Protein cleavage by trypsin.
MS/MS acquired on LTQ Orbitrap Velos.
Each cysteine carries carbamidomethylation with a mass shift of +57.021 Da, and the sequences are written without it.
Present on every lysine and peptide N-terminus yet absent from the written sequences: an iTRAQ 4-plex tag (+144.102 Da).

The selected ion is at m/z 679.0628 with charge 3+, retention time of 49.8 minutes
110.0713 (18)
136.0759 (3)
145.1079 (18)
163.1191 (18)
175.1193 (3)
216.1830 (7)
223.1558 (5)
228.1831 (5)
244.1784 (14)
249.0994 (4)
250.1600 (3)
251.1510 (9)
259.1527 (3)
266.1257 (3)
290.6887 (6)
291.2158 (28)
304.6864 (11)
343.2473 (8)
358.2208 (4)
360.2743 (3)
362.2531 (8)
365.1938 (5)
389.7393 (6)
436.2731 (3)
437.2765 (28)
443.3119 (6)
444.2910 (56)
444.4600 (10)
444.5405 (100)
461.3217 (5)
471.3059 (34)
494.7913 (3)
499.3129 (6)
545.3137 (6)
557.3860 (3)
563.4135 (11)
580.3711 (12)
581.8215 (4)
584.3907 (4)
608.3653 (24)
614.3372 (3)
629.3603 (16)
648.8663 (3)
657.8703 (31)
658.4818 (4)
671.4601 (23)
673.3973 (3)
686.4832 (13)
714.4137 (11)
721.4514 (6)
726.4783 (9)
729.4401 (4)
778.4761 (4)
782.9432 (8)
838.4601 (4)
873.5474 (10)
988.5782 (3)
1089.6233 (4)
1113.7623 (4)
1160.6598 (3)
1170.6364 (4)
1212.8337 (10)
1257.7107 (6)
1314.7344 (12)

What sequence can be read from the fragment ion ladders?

The precursor appears at m/z 679.0628 with charge 3+; its neutral mass is 2034.167 Da.

The y ions, taken from the C-terminus, build up from water plus a proton (19.018):
y1 291.2158: +272.1980 = K(+144.10)
y2 563.4135: +272.1977 = K(+144.10)
y3 726.4783: +163.0648 = Y
y4 873.5474: +147.0691 = F
y5 988.5782: +115.0308 = D
y6 1089.6233: +101.0451 = T
y7 1160.6598: +71.0365 = A
y8 1257.7107: +97.0509 = P
y9 1314.7344: +57.0237 = G
Last y ion to MH+: 720.44 = an unassigned stretch

b series (read from the N-terminus; start 1.007, a proton):
b1 244.1784: +243.1711 = V with the terminal +144.10
b2 343.2473: +99.0689 = V
b3 471.3059: +128.0586 = Q
b4 608.3653: +137.0594 = H
b5 721.4514: +113.0861 = L/I
b6 778.4761: +57.0247 = G

We match the spectrum to VVQHLGPATDFYKK, calculated mass 2034.163 Da. Telling L from I takes more than these masses.

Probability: 99%
Ions assigned: 291.2158: y1+, 563.4135: y2+, 726.4783: y3+, 873.5474: y4+, 437.2765: y4++, 988.5782: y5+, 494.7913: y5++, 1089.6233: y6+, 545.3137: y6++, 1160.6598: y7+, 1257.7107: y8+, 629.3603: y8++, 1314.7344: y9+, 657.8703: y9++, 714.4137: y10++, 782.9432: y11++, 244.1784: b1+, 343.2473: b2+, 471.3059: b3+, 608.3653: b4+, 304.6864: b4++, 721.4514: b5+, 778.4761: b6+, 389.7393: b6++, 581.8215: b10++, 648.8663: y9-H2O++, 838.4601: y12-NH3++, 216.1830: a1+, 443.3119: a3+, 580.3711: a4+, 223.1558: internal-HL-CO, 251.1510: internal-HL, 266.1257: internal-QH, 365.1938: internal-VQH, 436.2731: internal-YK, 110.0713: imm. H, 136.0759: imm. Y, 145.1079: tag ion